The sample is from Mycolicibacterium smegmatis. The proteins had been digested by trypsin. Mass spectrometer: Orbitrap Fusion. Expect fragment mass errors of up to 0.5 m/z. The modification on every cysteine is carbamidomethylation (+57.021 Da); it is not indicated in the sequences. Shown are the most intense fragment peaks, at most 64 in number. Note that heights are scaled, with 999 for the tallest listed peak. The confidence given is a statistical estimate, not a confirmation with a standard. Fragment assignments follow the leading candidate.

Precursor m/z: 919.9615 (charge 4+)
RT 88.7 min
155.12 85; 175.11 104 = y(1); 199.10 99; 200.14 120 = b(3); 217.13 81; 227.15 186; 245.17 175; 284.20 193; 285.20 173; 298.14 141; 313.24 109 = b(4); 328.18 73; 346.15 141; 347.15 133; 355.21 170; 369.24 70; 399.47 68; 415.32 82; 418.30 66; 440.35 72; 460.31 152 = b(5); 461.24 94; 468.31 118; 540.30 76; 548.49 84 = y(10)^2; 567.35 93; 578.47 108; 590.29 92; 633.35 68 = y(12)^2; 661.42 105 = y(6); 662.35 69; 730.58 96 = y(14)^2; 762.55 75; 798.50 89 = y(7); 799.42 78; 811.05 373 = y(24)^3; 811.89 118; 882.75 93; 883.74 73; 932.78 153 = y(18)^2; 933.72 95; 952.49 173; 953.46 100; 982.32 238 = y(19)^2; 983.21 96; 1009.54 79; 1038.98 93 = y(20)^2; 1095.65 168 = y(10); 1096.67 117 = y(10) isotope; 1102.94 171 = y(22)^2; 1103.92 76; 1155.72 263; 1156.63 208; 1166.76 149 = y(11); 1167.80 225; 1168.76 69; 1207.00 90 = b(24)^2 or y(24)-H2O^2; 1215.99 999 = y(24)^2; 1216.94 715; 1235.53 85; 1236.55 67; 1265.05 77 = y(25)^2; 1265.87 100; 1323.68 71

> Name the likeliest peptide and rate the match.
AGAIFVDETDEVPEGAIVVFSAHGVAPTVHQSAAER
Confidence: secure, 99%
Could also be: none

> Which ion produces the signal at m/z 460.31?
That peak, m/z 460.31, is b(5): the first 5 residues (AGAIF), charge 1+.